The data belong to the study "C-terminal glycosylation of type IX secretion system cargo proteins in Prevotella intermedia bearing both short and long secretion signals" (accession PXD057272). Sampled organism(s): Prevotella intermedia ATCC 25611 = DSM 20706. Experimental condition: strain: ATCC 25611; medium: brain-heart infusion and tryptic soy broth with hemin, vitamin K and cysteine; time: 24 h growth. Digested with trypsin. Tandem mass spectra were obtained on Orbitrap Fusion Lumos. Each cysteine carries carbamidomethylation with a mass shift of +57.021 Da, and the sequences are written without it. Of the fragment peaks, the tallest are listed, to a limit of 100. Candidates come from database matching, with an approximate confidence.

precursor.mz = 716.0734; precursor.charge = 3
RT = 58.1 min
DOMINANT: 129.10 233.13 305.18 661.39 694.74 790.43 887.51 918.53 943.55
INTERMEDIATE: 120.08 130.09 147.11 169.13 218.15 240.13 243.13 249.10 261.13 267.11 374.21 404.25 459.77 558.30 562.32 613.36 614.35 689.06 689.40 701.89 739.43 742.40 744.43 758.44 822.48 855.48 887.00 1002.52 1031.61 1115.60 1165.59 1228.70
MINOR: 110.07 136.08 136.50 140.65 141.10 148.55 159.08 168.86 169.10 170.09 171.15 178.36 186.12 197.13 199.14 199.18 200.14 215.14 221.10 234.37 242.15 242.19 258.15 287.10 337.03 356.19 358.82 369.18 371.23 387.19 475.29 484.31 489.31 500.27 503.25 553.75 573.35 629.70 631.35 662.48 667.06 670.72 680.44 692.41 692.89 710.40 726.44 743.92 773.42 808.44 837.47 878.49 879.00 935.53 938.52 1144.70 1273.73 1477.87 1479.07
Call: M[+15.9949]ILEKIEELLKEVSAVSAK, 0.99
Share of listed intensity explained: 70%; Bonds covered: 18 of 18; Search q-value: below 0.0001; Source protein: Phenylalanine--tRNA ligase alpha subunit (pheS, A0A2M8TQ01); Residues: 1-19; Taxon: Prevotella intermedia; Neutral mass: 2145.198 Da
Fragment assignments: [(129.10, "y1-H2O"), (130.09, "y1-NH3"), (147.11, "y1"), (159.08, "internal SA"), (197.13, "b2-CH4SO"), (200.14, "y2-H2O"), (215.14, "internal LE-CO"), (218.15, "y2"), (233.13, "a2"), (240.13, "internal EK-H2O"), (242.19, "internal KI"), (243.13, "internal LE"), (258.15, "internal EK"), (261.13, "b2"), (305.18, "y3"), (371.23, "internal LEK"), (374.21, "b3"), (387.19, "internal EVSA"), (404.25, "y4"), (459.77, "y9 2+"), (475.29, "y5"), (484.31, "internal ILEK"), (500.27, "internal EKIE"), (503.25, "b4"), (558.30, "b9 2+"), (562.32, "y6"), (631.35, "b5"), (661.39, "y7"), (667.06, "y18 3+"), (680.44, "b6-CH4SO"), (692.89, "y13-H2O 2+"), (694.74, "precursor-CH4SO 3+"), (701.89, "y13 2+"), (710.40, "precursor-NH3 3+"), (744.43, "b6"), (758.44, "y14 2+"), (790.43, "y8"), (822.48, "y15 2+"), (878.49, "y16-NH3 2+"), (887.00, "y16 2+"), (887.51, "y16 2+ iso1"), (918.53, "y9"), (938.52, "b8-CH4SO"), (943.55, "y17 2+"), (1002.52, "b8"), (1031.61, "y10"), (1115.60, "b9"), (1144.70, "y11"), (1273.73, "y12")]